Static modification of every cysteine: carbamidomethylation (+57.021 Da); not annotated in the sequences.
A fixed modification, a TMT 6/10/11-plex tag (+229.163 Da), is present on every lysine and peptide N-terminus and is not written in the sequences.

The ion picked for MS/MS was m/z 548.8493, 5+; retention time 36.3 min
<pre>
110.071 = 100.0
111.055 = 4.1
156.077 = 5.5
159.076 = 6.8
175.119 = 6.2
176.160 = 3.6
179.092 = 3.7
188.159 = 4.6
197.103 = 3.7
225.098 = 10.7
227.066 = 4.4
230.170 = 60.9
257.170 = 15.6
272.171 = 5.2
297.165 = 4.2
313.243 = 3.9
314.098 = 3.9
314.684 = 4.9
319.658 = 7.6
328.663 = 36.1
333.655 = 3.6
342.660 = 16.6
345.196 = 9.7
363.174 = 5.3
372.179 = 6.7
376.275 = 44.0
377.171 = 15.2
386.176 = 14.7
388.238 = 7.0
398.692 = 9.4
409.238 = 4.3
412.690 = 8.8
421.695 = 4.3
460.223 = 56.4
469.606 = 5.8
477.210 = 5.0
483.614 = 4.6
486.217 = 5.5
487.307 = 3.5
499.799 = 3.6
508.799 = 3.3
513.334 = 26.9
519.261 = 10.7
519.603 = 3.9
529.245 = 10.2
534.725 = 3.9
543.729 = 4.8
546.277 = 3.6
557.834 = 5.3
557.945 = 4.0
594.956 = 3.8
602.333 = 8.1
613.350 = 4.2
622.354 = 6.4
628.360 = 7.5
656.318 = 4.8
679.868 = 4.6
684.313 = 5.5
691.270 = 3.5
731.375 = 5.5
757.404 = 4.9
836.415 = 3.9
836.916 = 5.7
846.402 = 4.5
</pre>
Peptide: DDSHSAEDS[Phospho]EDEKEDHK (prob. 0.65) / DDSHS[Phospho]AEDSEDEKEDHK (prob. 0.30)
The site of the modification is ambiguous.
Species: Homo sapiens
Precursor neutral mass: 2739.210 Da
Peak annotations, taking the likeliest candidate:
- imm(H), 110.071
- intact tag, 230.170
- b(2), 460.223
- y(1), 376.275
- y(2), 513.334
- b(4)(2+), 342.660
- y(2)(2+), 257.170
- b(5)-H2O(2+), 377.171
- b(5)(2+), 386.176
- SH internal, 225.098
- a(3), 519.261
- b(1), 345.196
- b(6)-H2O(2+), 412.690
- DEK internal, 602.333
- y(3), 628.360
- SA internal, 159.076
- y(6)(2+), 622.354
- y(10)-H3PO4(2+) 13C, 836.916
- b(7)(2+), 486.217
- EDEK internal, 731.375
- b(4), 684.313
- y(5)(2+), 557.834
- b(7)-H2O(2+), 477.210
- y(4), 757.404
- y(3)(2+), 314.684
- a(4), 656.318
- b(8)(2+), 543.729
- y(7)(2+), 679.868
- b(6)(2+), 421.695
- y(6)-H2O(2+), 613.350
- b(8)-H2O(2+), 534.725
- y(10)-H3PO4(2+), 836.415
- SH-CO internal, 197.103
- b(4)-H2O(2+), 333.655
- EK internal, 487.307

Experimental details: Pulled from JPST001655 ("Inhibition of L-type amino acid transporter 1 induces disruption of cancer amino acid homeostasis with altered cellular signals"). The biological material was derived from Homo sapiens. Recorded for this sample: material: biliary tract cancer cells; strain: KKU-100; time: 30 min; extract: Fe(III)-IMAC phosphopeptide enrichment. Digest: trypsin. Acquisition instrument: Q Exactive.